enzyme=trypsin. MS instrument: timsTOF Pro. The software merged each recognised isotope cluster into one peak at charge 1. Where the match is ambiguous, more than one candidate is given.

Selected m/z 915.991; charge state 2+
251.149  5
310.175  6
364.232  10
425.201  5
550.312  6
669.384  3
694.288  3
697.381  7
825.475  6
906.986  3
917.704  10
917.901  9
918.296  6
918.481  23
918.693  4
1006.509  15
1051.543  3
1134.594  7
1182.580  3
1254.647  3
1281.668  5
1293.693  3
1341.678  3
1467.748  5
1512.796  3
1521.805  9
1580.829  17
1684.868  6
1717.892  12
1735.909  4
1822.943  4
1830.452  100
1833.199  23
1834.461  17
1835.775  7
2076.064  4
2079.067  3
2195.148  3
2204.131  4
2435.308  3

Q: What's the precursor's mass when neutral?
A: 1829.967 Da, found by subtracting 1.00728 from the m/z and multiplying the difference by 2.

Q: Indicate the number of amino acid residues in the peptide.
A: 14 amino acid residues.

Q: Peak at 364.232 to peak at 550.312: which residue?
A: With a residue mass of 186.079, tryptophan (W) matches the gap of 186.080.

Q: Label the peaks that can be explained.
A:
ion	m/z
y2 +YK	310.175
y3 +D	425.201
y8	1006.509
y9 +K	1134.594
y10 +F	1281.668
y11 +W	1467.748
y12 +L	1580.829
y13 +H	1717.892
b2 +IH	251.149
b3 +L	364.232
b4 +W	550.312
b5 +F	697.381
b6 +K	825.475
b10	1293.693
b12 +ID	1521.805
b13 +Y	1684.868
a5	669.384
precursor-H2O²⁺	906.986

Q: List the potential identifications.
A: IHLWFKPEELIDYK
Est. probability: 0.99
Other candidates: none close

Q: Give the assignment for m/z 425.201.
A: The ion observed at m/z 425.201 is y3. It represents the last 3 residues (DYK), charge 1+.